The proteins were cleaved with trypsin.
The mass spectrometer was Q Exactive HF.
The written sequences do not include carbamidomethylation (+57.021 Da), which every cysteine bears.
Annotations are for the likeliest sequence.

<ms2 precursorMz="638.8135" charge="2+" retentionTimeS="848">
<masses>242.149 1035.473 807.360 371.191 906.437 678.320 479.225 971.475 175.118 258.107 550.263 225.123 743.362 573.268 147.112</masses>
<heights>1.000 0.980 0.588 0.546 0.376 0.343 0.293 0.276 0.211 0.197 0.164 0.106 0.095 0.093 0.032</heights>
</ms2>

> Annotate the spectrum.
147.112: y1 +K, 479.225: y5, 550.263: y6 +A, 678.320: y7 +Q, 807.360: y8 +E, 906.437: y9 +V, 1035.473: y10 +E, 242.149: b2 +IQ, 371.191: b3 +E, 743.362: y8-CH4SO, 971.475: y10-CH4SO, 573.268: y11-H2O(2+), 225.123: b2-NH3, 258.107: internal QE

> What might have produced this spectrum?
  IQEVEQAGGM(ox)AK (near certain)

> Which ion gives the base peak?
m/z 242.149 is assigned as b2, that is, the first 2 residues (IQ), charge 1+.

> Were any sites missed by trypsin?
No missed sites.